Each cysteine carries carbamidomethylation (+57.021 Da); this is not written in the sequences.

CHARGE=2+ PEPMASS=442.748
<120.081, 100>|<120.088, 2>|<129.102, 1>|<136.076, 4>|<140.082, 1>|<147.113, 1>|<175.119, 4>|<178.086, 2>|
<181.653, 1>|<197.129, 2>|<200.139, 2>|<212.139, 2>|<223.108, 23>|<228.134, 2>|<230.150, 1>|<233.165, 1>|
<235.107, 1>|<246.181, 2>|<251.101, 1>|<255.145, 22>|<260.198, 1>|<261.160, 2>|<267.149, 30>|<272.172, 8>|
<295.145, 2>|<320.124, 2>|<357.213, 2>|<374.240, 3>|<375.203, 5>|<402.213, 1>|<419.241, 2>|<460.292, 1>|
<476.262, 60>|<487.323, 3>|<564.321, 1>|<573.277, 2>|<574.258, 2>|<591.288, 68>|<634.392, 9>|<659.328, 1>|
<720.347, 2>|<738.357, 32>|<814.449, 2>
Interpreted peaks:
  147.113 y1
  260.198 y2
  374.240 y3
  487.323 y4
  634.392 y5
  251.101 b2
  129.102 y1-18
  357.213 y3-17
  223.108 a2
  375.203 internal FLN
  120.081 immonium F
  136.076 immonium Y
Possible sequences:
- SYFLNIK [99%]
Modified residues: none | Molecular formula: C43H65N9O11 | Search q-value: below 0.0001 | From protein: Proteasome-associated ATPase (mpa, P9WQN5) | Species: Mycobacterium tuberculosis | Observed mass: 883.481 Da | Residues whose order the peaks leave open: S1-Y2
Probably co-isolated: FFDGFPR [z=2] - y1 175.119, y2 272.172, b2 295.145, y3 419.241, y4 476.262, y5 591.288, y6 738.357

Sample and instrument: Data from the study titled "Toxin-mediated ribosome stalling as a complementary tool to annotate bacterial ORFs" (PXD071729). The sample was prepared from Mycobacterium tuberculosis H37Rv. Protease used: trypsin. Which instrument? Orbitrap Eclipse.